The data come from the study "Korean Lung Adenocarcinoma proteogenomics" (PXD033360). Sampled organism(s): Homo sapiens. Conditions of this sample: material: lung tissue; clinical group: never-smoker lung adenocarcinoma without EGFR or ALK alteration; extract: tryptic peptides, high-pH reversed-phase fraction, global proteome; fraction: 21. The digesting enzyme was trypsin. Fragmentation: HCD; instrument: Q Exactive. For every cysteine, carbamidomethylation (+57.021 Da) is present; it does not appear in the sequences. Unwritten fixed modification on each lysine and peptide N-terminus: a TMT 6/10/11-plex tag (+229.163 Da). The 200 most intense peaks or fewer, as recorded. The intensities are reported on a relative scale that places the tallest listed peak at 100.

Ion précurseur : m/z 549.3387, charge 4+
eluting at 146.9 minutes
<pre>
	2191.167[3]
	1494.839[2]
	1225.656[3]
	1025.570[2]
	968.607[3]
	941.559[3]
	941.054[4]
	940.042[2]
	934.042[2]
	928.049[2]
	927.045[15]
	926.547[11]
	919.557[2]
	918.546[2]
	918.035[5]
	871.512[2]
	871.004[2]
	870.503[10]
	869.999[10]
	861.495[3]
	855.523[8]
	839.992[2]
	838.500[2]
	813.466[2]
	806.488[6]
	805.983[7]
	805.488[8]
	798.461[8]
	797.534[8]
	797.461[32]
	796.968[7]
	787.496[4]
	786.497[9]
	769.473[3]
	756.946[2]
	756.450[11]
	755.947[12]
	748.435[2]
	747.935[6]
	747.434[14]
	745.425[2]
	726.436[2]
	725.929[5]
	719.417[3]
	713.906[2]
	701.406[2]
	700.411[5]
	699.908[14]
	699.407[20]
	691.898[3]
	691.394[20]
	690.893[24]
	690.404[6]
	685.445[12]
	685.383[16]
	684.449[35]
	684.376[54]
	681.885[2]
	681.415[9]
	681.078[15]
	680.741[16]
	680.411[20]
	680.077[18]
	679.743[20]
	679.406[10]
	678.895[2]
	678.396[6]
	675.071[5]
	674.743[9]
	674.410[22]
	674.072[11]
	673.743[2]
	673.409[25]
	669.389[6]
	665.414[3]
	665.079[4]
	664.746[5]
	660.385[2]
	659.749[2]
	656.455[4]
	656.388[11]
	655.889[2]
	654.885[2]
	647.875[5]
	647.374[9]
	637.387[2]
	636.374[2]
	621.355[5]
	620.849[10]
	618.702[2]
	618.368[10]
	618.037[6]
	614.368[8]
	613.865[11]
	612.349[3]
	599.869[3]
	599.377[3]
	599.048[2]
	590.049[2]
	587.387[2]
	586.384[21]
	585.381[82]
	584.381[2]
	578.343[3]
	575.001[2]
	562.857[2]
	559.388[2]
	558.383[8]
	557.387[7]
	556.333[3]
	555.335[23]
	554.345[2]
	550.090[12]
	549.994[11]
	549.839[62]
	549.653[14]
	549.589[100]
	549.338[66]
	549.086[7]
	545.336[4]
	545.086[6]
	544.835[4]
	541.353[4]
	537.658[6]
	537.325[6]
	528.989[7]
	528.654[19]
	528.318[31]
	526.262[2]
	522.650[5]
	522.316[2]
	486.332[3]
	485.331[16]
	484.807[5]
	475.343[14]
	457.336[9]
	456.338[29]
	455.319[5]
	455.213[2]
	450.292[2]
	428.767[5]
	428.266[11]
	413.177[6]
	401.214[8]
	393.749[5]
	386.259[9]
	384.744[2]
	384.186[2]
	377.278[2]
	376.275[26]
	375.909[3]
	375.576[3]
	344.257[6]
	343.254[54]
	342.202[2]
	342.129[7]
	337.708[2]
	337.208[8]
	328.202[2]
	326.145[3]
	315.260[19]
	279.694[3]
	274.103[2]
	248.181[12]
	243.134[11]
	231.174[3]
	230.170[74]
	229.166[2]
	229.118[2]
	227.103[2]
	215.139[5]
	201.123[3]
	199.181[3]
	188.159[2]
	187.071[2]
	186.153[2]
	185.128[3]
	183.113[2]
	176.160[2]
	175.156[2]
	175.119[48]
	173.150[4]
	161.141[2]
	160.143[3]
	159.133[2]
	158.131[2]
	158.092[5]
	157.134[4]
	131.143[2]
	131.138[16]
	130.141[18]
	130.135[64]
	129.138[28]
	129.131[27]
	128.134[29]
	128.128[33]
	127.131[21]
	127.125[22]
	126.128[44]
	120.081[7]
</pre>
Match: LLEVISGERLPKPER - confident, 99%
Monoisotopic mass: 2193.3251 Da; Precursor error: +0.3 ppm; Explained intensity: 66%; Backbone bonds with an ion: 11 of 14; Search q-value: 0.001; Protein match: Alpha-actinin-4 (ACTN4, O43707); Protein's organism: Homo sapiens; Precursor neutral mass: 2193.326 Da; Termini: one end was not made by the enzyme; Residues whose order the peaks leave open: G7-E8, P11-K12, P13-E14
Marked peaks:
m/z 549.589: prec++++ M+1
m/z 585.381: b3+
m/z 230.170: tag ion
m/z 549.338: prec++++
m/z 130.135: reporter
m/z 549.839: prec++++ M+2
m/z 343.254: b1+
m/z 175.119: y1+
m/z 126.128: reporter
m/z 684.449: b4+
m/z 128.128: reporter
m/z 456.338: b2+
m/z 128.134: reporter
m/z 129.138: reporter
m/z 129.131: reporter
m/z 690.893: y10-NH3++
m/z 127.125: reporter
m/z 674.410: b14+++ M+1
m/z 586.384: b3+ M+1
m/z 127.131: reporter
m/z 691.394: y10-NH3++ M+1
m/z 699.407: y10++
m/z 315.260: a1+
m/z 130.141: reporter
m/z 131.138: reporter
m/z 927.045: y14++ M+1
m/z 699.908: y10++ M+1
m/z 747.434: y11-NH3++
m/z 550.090: prec++++ M+3
m/z 755.947: y11++
m/z 243.134: internal LE
m/z 756.450: y11++ M+1
m/z 926.547: y14++
m/z 674.072: b14+++
m/z 613.865: b9++
m/z 428.266: y5++
m/z 870.503: y13++ M+1
m/z 618.368: y8-H2O++
m/z 869.999: y13++
m/z 681.415: internal PKPE
m/z 647.374: y9-NH3++
m/z 674.743: b14+++ M+2
m/z 401.214: y3+
m/z 805.488: y12++
m/z 797.534: b5+
m/z 855.523: y5+
m/z 614.368: b9++ M+1
m/z 805.983: y12++ M+1
m/z 557.387: a3+
m/z 796.968: y12-NH3++
m/z 690.404: y10-H2O++
m/z 545.086: prec-NH3++++
m/z 618.037: y14+++
m/z 806.488: y12++ M+2
m/z 537.325: y12+++
m/z 537.658: y12+++ M+1
m/z 344.257: b1+ M+1
m/z 747.935: y11-NH3++ M+1
m/z 918.035: y14-NH3++
m/z 215.139: internal LE-CO
m/z 158.092: y1-NH3+
m/z 428.767: y5++ M+1
m/z 484.807: y6++
m/z 700.411: y10++ M+2
m/z 675.071: b14+++ M+3
m/z 455.319: internal PK
m/z 647.875: y9-NH3++ M+1
m/z 544.835: prec-H2O++++
m/z 545.336: prec-NH3++++ M+1
m/z 656.455: a4+
m/z 691.898: y10-NH3++ M+2
m/z 201.123: internal IS
m/z 375.576: y7+++
m/z 861.495: y13-NH3++
m/z 231.174: tag ion M+1
m/z 375.909: y7+++ M+1
m/z 968.607: y6+
m/z 562.857: y7++
m/z 587.387: b3+ M+2
m/z 655.889: y9++
m/z 756.946: y11++ M+2
m/z 384.186: y3-NH3+
m/z 838.500: y5-NH3+
m/z 748.435: y11-NH3++ M+2
m/z 342.202: internal LEV
m/z 871.004: y13++ M+2
m/z 554.345: y7-NH3++
m/z 274.103: internal SGE
m/z 183.113: internal IS-H2O
m/z 871.512: y13++ M+3
m/z 229.118: internal EV
m/z 227.103: internal PE
m/z 131.143: reporter
m/z 187.071: internal GE